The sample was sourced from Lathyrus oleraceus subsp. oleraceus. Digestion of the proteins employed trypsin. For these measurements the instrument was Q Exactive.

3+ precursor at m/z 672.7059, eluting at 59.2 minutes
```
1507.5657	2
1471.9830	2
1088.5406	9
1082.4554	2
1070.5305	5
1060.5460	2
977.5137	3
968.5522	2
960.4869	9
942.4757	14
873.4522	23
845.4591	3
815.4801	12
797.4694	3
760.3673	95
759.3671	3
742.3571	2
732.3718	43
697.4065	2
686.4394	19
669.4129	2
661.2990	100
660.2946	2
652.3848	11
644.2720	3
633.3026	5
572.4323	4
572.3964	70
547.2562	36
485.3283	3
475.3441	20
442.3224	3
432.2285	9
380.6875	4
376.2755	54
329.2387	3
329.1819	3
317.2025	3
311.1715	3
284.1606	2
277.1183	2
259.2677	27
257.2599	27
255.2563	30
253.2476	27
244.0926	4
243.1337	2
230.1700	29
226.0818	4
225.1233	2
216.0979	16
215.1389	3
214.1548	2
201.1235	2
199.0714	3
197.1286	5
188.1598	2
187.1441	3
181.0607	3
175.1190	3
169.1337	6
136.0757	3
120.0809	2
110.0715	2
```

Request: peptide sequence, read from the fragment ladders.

The neutral mass is 2015.096 Da for the 3+ precursor at m/z 672.7059.

The y series is read from the C-terminus and starts from water plus a proton (19.018):
y1 376.2755: +357.2577 = K(+229.16)
y2 475.3441: +99.0686 = V
y3 572.3964: +97.0523 = P
y4 686.4394: +114.0430 = N
y5 815.4801: +129.0407 = E
Spacing between the final y ion and MH+: 1200.62 = residues left unassigned

b series, reading in from the N-terminus, initial value a proton (1.007):
b1 317.2025: +316.1952 = S with the terminal +229.16
b2 432.2285: +115.0260 = D
b3 547.2562: +115.0277 = D
b4 661.2990: +114.0428 = N
b5 760.3673: +99.0683 = V
b6 873.4522: +113.0849 = L/I
b7 960.4869: +87.0347 = S
b8 1088.5406: +128.0537 = Q

The complement of y 815.4801 lies 113.09 from b 1088.5406: L/I

[+229.1629]-SDDNVISQIENPVK[+229.1629] is the matched peptide, and its calculated mass is 2015.094 Da. Telling L from I takes more than these masses.

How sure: near certain, 99%
Assigned peaks: 376.2755 y(1); 475.3441 y(2); 572.3964 y(3); 686.4394 y(4); 815.4801 y(5); 317.2025 b(1); 432.2285 b(2); 547.2562 b(3); 661.2990 b(4); 760.3673 b(5); 873.4522 b(6); 960.4869 b(7); 1088.5406 b(8); 669.4129 y(4)-NH3; 797.4694 y(5)-H2O; 644.2720 b(4)-NH3; 742.3571 b(5)-H2O; 942.4757 b(7)-H2O; 1070.5305 b(8)-H2O; 633.3026 a(4); 732.3718 a(5); 845.4591 a(6); 1060.5460 a(8); 169.1337 int. PV-CO; 197.1286 int. PV; 201.1235 int. IS; 215.1389 int. IE-CO; 216.0979 int. SQ; 225.1233 int. IE-H2O; 226.0818 int. EN-H2O; 243.1337 int. IE; 244.0926 int. EN; 311.1715 int. NPV; 329.1819 int. ISQ; 230.1700 cleaved tag